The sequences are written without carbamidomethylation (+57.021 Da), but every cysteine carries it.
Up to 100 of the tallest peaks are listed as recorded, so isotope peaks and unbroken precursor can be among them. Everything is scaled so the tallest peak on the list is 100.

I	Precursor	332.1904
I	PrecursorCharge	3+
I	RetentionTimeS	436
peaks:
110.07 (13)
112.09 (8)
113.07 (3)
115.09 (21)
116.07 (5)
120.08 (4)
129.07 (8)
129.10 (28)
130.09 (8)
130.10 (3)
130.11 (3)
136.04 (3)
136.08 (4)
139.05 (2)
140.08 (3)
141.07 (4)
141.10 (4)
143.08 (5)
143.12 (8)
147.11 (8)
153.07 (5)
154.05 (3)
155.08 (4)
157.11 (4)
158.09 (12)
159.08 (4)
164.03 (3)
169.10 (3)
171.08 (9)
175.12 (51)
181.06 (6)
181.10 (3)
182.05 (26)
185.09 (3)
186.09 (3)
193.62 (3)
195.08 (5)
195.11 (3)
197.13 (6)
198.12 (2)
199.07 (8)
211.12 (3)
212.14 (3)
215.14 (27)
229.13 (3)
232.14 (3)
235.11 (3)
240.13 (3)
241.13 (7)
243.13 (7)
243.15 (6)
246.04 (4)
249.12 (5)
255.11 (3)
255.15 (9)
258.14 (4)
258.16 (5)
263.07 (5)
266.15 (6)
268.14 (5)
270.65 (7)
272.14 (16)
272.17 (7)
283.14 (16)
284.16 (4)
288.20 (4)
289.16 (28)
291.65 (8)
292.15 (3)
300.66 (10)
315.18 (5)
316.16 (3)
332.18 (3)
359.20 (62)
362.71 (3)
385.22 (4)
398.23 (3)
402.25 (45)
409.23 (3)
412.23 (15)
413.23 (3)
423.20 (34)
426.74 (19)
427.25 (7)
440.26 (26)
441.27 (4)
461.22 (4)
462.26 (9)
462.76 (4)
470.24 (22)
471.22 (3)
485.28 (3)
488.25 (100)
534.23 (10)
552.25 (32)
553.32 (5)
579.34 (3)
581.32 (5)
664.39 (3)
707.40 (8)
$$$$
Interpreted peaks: 175.12: y1, 440.26: y4, 115.09: a2, 426.74: y9^2, 158.09: y1-NH3, 255.15: y2-NH3, 462.26: y10^2, 707.40: y7-NH3, 112.09: Imm-R-NH3, 427.25: y9^2+i, 272.17: y2, 143.08: b2, 157.11: y1-H2O, 462.76: y10^2+i, 441.27: y4+i, 579.34: y5-NH3, 362.71: y7^2, 398.23: y8^2
Matches:
  AAGAGARPAPR (confidence 0.99)
Molecular formula: C41H71N17O12
Calculated mass: 993.5468 Da
Error: +2.6 ppm
Share of listed intensity explained: 21%
Bonds covered: 7 of 10
Protein: Cholinephosphotransferase 1 (Chpt1, Q8C025)
Protein positions: 2-12
Measured neutral mass: 993.549 Da
Residues the ladder does not order: G5-R7, P8-A9

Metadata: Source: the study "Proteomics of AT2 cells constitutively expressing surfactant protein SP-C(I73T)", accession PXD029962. The biological material was derived from Mus musculus. Recorded for this sample: strain: C57BL/6J; material: isolated lung alveolar type 2 cells; genotype: wild type (WT/CreERT). The protease here was trypsin. MS instrument: Q Exactive HF | fragmentation: HCD.